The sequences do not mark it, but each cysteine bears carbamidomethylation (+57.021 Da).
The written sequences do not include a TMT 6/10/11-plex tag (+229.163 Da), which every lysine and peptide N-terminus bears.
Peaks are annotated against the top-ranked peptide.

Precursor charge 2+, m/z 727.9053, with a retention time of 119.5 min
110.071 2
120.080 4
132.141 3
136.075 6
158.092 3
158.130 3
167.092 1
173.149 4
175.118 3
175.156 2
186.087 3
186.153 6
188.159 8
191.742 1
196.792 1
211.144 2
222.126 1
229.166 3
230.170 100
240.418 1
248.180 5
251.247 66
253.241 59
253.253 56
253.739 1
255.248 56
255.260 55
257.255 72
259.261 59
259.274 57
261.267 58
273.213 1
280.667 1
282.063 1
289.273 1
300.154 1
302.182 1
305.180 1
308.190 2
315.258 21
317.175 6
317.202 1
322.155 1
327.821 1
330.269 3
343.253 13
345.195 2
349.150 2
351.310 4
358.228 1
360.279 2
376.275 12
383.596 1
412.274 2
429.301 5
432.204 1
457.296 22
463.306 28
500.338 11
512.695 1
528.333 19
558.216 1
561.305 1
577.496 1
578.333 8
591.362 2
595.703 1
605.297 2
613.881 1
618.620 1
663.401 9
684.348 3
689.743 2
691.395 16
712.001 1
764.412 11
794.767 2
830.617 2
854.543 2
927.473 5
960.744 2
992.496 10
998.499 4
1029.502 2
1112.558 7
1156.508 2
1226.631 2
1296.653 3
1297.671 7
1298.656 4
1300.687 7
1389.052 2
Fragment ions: 136.08 imm(Y) | 230.17 tag ion | 315.26 a1 | 343.25 b1 | 349.15 int NAY | 376.28 y1 | 429.30 a2 | 457.30 b2 | 463.31 y2 | 500.34 a3 | 528.33 b3 | 561.31 y3-NH3 | 578.33 y3 | 663.40 a4 | 691.40 b4 | 764.41 y4 | 927.47 y5 | 992.50 b6 | 1112.56 y7
Best hit: INAYWDSK, probability 99%
Theoretical neutral mass: 1453.7971 Da; Explained intensity: 31%; Backbone bonds with an ion: 7 of 7; Protein: Uncharacterized protein (MGAL_10B058600, A0A8B6F3H4); Organism: Mytilus galloprovincialis; Neutral mass: 1453.796 Da

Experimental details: Source species: Mytilus galloprovincialis. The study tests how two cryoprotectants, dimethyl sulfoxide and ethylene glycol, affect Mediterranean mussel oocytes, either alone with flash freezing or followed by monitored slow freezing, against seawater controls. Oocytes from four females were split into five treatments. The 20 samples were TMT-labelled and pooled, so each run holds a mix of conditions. Conditions of this sample: material: oocytes; multiplexed conditions: seawater control, DMSO 1.5 M, ethylene glycol 1.5 M, each cryoprotectant with flash freezing or monitored slow freezing; fraction: 5. The sample was digested using trypsin. Measured on LTQ Orbitrap Elite.